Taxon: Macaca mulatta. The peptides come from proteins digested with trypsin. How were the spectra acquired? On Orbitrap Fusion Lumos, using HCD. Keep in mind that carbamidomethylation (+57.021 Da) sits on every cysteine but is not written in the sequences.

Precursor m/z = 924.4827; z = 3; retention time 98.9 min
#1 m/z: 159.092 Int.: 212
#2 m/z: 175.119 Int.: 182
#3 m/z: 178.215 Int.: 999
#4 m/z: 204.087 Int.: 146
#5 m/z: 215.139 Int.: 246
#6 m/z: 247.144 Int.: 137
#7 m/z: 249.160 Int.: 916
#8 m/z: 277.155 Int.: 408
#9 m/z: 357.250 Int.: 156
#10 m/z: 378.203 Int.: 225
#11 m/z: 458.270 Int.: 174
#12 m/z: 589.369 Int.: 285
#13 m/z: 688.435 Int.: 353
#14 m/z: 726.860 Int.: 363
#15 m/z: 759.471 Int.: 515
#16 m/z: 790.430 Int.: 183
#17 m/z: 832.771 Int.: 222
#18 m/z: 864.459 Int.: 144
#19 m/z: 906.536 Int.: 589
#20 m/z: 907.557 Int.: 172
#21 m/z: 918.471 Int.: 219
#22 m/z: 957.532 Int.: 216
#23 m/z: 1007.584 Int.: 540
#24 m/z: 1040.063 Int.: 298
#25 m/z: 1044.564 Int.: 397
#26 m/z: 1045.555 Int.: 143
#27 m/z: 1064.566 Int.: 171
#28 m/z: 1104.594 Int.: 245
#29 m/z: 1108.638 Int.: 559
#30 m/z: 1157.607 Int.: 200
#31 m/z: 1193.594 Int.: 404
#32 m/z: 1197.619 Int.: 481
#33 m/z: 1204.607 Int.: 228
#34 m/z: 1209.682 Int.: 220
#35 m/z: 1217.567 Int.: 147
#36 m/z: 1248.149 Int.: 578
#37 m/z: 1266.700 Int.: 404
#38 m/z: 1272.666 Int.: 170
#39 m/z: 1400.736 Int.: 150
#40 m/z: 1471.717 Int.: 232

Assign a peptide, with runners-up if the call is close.
YLTWESRKEPSQGTTTFAVTSILR
ID confidence: almost certain
Not ruled out: -

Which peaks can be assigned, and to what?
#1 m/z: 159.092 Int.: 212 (Imm-W)
#2 m/z: 175.119 Int.: 182 (y1)
#3 m/z: 178.215 Int.: 999 (?)
#4 m/z: 204.087 Int.: 146 (?)
#5 m/z: 215.139 Int.: 246 (int(LT))
#6 m/z: 247.144 Int.: 137 (?)
#7 m/z: 249.160 Int.: 916 (a2)
#8 m/z: 277.155 Int.: 408 (b2)
#9 m/z: 357.250 Int.: 156 (?)
#10 m/z: 378.203 Int.: 225 (b3)
#11 m/z: 458.270 Int.: 174 (?)
#12 m/z: 589.369 Int.: 285 (y5)
#13 m/z: 688.435 Int.: 353 (y6)
#14 m/z: 726.860 Int.: 363 (?)
#15 m/z: 759.471 Int.: 515 (y7)
#16 m/z: 790.430 Int.: 183 (?)
#17 m/z: 832.771 Int.: 222 (?)
#18 m/z: 864.459 Int.: 144 (?)
#19 m/z: 906.536 Int.: 589 (y8)
#20 m/z: 907.557 Int.: 172 (?)
#21 m/z: 918.471 Int.: 219 (parent-18(3+))
#22 m/z: 957.532 Int.: 216 (?)
#23 m/z: 1007.584 Int.: 540 (y9)
#24 m/z: 1040.063 Int.: 298 (y19(2+))
#25 m/z: 1044.564 Int.: 397 (?)
#26 m/z: 1045.555 Int.: 143 (?)
#27 m/z: 1064.566 Int.: 171 (b8)
#28 m/z: 1104.594 Int.: 245 (y20(2+))
#29 m/z: 1108.638 Int.: 559 (y10)
#30 m/z: 1157.607 Int.: 200 (?)
#31 m/z: 1193.594 Int.: 404 (b9)
#32 m/z: 1197.619 Int.: 481 (y21(2+))
#33 m/z: 1204.607 Int.: 228 (?)
#34 m/z: 1209.682 Int.: 220 (y11)
#35 m/z: 1217.567 Int.: 147 (?)
#36 m/z: 1248.149 Int.: 578 (y22(2+))
#37 m/z: 1266.700 Int.: 404 (y12)
#38 m/z: 1272.666 Int.: 170 (?)
#39 m/z: 1400.736 Int.: 150 (?)
#40 m/z: 1471.717 Int.: 232 (?)

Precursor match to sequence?
By calculation the m/z is 924.4836, which means an error of -1.0 ppm.

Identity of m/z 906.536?
mz=906.536; ion=y8; description=the last 8 residues (FAVTSILR), charge 1+

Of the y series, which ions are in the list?
y1, y5, y6, y7, y8, y9, y10, y11, y12, y19, y20, y21 and y22.

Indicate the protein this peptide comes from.
Ig-like domain-containing protein (H9H2V9), residues 276 to 299 (not unique: other genes encoding it, 1).